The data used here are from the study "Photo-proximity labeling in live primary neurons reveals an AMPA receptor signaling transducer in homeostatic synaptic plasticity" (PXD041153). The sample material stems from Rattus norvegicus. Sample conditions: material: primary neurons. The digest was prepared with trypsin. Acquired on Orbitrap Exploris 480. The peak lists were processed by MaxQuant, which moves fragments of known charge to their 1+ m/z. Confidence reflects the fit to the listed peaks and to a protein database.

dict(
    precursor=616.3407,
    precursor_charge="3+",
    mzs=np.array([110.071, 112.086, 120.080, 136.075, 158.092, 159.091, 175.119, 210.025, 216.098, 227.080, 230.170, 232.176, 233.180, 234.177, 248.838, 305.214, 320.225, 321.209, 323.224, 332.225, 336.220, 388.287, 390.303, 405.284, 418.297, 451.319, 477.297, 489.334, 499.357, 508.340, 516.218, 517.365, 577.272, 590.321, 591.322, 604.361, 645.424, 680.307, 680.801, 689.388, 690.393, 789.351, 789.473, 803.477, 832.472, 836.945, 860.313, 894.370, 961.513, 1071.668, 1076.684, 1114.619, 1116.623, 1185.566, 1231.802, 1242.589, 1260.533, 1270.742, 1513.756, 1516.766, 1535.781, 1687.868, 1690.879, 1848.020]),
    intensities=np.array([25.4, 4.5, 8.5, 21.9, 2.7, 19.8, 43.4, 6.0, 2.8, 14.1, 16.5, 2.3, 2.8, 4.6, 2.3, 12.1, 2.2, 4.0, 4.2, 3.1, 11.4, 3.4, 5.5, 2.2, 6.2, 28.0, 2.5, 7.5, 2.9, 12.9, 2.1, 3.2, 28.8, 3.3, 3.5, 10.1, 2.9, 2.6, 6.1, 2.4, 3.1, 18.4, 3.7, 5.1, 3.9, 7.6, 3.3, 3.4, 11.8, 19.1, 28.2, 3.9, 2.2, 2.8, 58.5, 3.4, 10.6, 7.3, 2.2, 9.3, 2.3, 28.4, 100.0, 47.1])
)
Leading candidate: (tmtpro)-LAVGSGLRPDTWDR 0.99
Mods: a TMTpro tag on the N-terminus
Molecular formula: C75[13C]7H132N22[15N]2O24
Theoretical neutral mass: 1846.0022 Da
Mass error: -1.0 ppm
Bond coverage: 7 of 13
Protein: long-chain-fatty-acid--CoA ligase (Slc27a3, A6J6L8)
Residues: 382-395
Protein's organism: Rattus norvegicus
Measured neutral mass: 1846.000 Da
Stretches of unproven order: V3-G4, S5-G6, L7-R8, P9-D10, T11-D13
Identified fragments:
immonium R-NH3 112.086
y_1-NH3 158.092
immonium W 159.091
y_1 175.119
intact tag 305.214
a_1 390.303
b_1 418.297
b_2 489.334
y_4 577.272
b_4 645.424
y_6 789.351
b_6 789.473
b_13(2+) 836.945
y_10-NH3 1185.566
y_11-NH3 1242.589
b_10 1270.742